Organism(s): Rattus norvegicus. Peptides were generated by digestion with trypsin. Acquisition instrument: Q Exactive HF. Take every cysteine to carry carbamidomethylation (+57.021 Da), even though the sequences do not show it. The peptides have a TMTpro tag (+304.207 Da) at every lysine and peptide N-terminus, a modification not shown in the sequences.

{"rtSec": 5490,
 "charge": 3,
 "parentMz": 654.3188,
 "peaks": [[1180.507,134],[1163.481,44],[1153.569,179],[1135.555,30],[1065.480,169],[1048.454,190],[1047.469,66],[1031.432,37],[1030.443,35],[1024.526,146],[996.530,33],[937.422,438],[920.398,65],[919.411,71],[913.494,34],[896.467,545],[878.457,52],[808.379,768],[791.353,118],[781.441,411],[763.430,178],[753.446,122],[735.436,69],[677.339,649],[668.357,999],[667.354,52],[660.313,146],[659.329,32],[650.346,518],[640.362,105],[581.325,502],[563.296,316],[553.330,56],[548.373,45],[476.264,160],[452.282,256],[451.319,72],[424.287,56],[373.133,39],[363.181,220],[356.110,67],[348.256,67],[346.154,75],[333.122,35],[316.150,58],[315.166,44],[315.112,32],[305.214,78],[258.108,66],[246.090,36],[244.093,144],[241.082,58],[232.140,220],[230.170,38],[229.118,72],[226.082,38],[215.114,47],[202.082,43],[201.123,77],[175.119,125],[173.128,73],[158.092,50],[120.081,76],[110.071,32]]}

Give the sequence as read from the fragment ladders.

The uncharged mass of the precursor at m/z 654.3188 (3+) is 1959.935 Da.

y series from the C-terminal end, starting value H2O + H+ (19.018):
y1 175.119: +156.101 = R
y2 232.140: +57.021 = G
y3 363.181: +131.041 = M
y4 476.264: +113.083 = L/I
y5 563.296: +87.032 = S
y6 677.339: +114.043 = N
y7 808.379: +131.040 = M
y8 937.422: +129.043 = E
y9 1065.480: +128.058 = Q
y10 1180.507: +115.027 = D
Whole peptide (MH+) minus the last y ion: 780.43 = residues left unassigned

b-ion series, N-terminus onward, starting at 1.007 (a proton):
b1 452.282: +451.275 = F with the terminal +304.21
b2 581.325: +129.043 = E
b3 668.357: +87.032 = S
b4 781.441: +113.084 = L/I
b5 896.467: +115.026 = D
b6 1024.526: +128.059 = Q
b7 1153.569: +129.043 = E

Peptide matched to the spectrum: FESLDQEMNSLMGR, computed mass 1959.935 Da. The steps do not tell L from I, so the letters chosen there are not shown by the ladders.

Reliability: confident
Ion assignments: Imm-F at 120.08; y1-NH3 at 158.09; internal SL-CO at 173.13; y1 at 175.12; internal SL at 201.12; internal NS at 202.08; y2-NH3 at 215.11; internal LD at 229.12; y2 at 232.14; internal DQ at 244.09; internal MN at 246.09; internal QE at 258.11; tag ion at 305.21; internal MNS-H2O at 315.11; internal NSL at 315.17; internal SLD at 316.15; internal MNS at 333.12; y3-NH3 at 346.15; y3 at 363.18; internal DQE at 373.13; a1 at 424.29; b1 at 452.28; y4 at 476.26; a2 at 553.33; y5 at 563.30; b2 at 581.33; a3 at 640.36; b3-H2O at 650.35; y6-H2O at 659.33; y6-NH3 at 660.31; b3 at 668.36; y6 at 677.34; a4 at 753.45; b4-H2O at 763.43; b4 at 781.44; y7-NH3 at 791.35; y7 at 808.38; b5-H2O at 878.46; b5 at 896.47; y8-H2O at 919.41; y8-NH3 at 920.40; y8 at 937.42; a6 at 996.53; b6 at 1024.53; y9-H2O at 1047.47; y9-NH3 at 1048.45; y9 at 1065.48; b7-H2O at 1135.56; b7 at 1153.57; y10-NH3 at 1163.48; y10 at 1180.51